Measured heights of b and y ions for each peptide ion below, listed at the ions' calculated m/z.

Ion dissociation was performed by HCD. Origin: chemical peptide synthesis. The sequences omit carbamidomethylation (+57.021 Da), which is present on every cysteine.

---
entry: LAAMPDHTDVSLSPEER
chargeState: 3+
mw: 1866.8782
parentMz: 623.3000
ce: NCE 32
mz: [175.119,185.128,256.166,265.632,304.162,309.148,387.206,433.204,476.713,530.257,617.289,626.306,635.307,692.821,730.373,736.345,741.347,806.867,817.405,837.392,842.386,847.391,877.904,916.473,952.419,1031.500,1051.488,1132.548,1138.520,1251.604,1269.607,1384.634,1481.687]
intensity: [13,74,49,14,23,4,2,6,1,46,50,19,35,7,19,1,100,25,43,2,34,3,30,19,8,25,3,28,7,1,5,4,7]
label: ["y1","b2","b3","y4(2+)","y2","y5(2+)","b4","y3","b9(2+)","y4","y5","b12(2+)","y11(2+)","y12(2+)","y6","b7","y13(2+)","y14(2+)","y7","b8","y15(2+)","b16(2+)","y16(2+)","y8","b9","y9","b10","y10","b11","b12","y11","y12","y13"]

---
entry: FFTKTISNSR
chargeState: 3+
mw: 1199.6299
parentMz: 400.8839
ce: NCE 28
mz: [175.119,232.117,262.151,295.144,376.194,396.192,403.230,453.754,463.226,524.287,527.288,576.310,625.334,677.358,805.453,906.500]
intensity: [4,1,7,9,17,2,31,43,67,1,52,36,5,100,13,2]
label: ["y1","y4(2+)","y2","b2","y3","b3","y7(2+)","y8(2+)","y4","b4","y9(2+)","y5","b5","y6","y7","y8"]

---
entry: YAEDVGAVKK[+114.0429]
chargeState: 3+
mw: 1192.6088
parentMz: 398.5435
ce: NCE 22
mz: [235.108,244.663,261.156,280.182,308.692,358.227,364.150,389.251,415.740,479.177,480.261,488.319,515.780,559.356,578.246,616.378,635.267,706.304,715.446,805.373,830.473]
intensity: [72,1,10,24,6,11,9,22,3,40,15,27,18,67,8,100,14,5,20,3,19]
label: ["b2","y3(2+)","y1","y4(2+)","y5(2+)","y6(2+)","b3","y2","y7(2+)","b4","y8(2+)","y3","y9(2+)","y4","b5","y5","b6","b7","y6","b8","y7"]